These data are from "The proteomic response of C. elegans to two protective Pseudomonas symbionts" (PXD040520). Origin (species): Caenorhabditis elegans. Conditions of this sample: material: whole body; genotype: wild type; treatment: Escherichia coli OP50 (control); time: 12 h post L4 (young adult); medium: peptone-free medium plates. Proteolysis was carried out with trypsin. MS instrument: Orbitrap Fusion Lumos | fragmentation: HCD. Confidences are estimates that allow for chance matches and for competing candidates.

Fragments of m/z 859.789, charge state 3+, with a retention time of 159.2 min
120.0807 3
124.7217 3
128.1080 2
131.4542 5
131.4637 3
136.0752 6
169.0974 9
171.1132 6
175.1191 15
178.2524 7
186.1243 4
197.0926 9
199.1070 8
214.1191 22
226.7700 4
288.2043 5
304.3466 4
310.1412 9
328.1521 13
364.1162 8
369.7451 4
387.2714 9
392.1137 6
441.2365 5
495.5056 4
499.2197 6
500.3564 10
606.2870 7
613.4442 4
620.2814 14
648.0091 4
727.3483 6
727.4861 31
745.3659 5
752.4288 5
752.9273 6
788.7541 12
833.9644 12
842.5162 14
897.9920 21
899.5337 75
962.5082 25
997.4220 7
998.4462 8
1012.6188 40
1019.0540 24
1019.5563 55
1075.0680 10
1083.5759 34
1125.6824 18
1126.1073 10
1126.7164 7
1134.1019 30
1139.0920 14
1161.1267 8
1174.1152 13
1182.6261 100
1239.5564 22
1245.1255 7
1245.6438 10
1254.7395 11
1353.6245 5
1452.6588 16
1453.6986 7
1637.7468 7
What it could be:
  VNPTELEQYNIEILGDNLIVIR plus a sodium ion in place of a proton (+21.982 Da), site not determined (0.90)
Neutral mass: 2576.345 Da
Peak annotations: 136.0752: immonium Y, 171.1132: internal LG, 175.1191: y1, 186.1243: a2, 197.0926: b2-NH3, 199.1070: internal PT, 214.1191: b2, 288.2043: y2, 310.1412: internal PTE-H2O, 328.1521: internal PTE, 387.2714: y3, 441.2365: internal PTEL, 500.3564: y4, 613.4442: y5, 727.4861: y6, 752.4288: y13(2+), 752.9273: y13(2+) M+1, 788.7541: y20(3+), 833.9644: y14(2+), 842.5162: y7, 897.9920: y15(2+), 899.5337: y8, 962.5082: y16(2+), 1012.6188: y9, 1019.0540: y17(2+), 1019.5563: y17(2+) M+1, 1075.0680: y18-NH3(2+), 1083.5759: y18(2+), 1134.1019: y19(2+), 1174.1152: y20-NH3(2+), 1182.6261: y20(2+), 1452.6588: b12